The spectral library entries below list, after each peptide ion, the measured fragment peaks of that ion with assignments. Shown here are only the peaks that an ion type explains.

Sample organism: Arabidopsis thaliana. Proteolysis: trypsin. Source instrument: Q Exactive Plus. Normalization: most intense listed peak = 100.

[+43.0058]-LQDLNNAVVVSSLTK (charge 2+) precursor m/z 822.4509
BEGIN PEAKS
  129.102 [67] a1
  147.112 [11] y1
  157.097 [41] b1
  201.123 [6] SL internal
  215.139 [6] LT internal
  228.133 [8] LN internal
  244.092 [100] QD internal
  248.161 [46] y2
  268.127 [5] b2-NH3
  285.156 [45] b2
  300.131 [11] NNA internal
  357.177 [98] QDL internal
  361.244 [10] y3
  383.156 [11] b3-NH3
  399.199 [9] NNAV internal
  400.183 [81] b3
  413.212 [7] LNNA internal
  448.274 [31] y4
  513.264 [11] b4
  517.299 [7] y5-H2O
  535.308 [99] y5
  616.370 [8] y6-H2O
  634.376 [94] y6
  733.445 [84] y7
  735.400 [11] y14-H2O++
  741.357 [10] b6
  795.366 [10] b7-NH3
  812.387 [36] b7
  832.517 [69] y8
  903.549 [47] y9
  1017.593 [49] y10
  1114.615 [7] y11-NH3
  1131.636 [99] y11
  1244.728 [21] y12
  1342.722 [9] y13-NH3
  1359.749 [34] y13
END PEAKS
Probability correct: 85%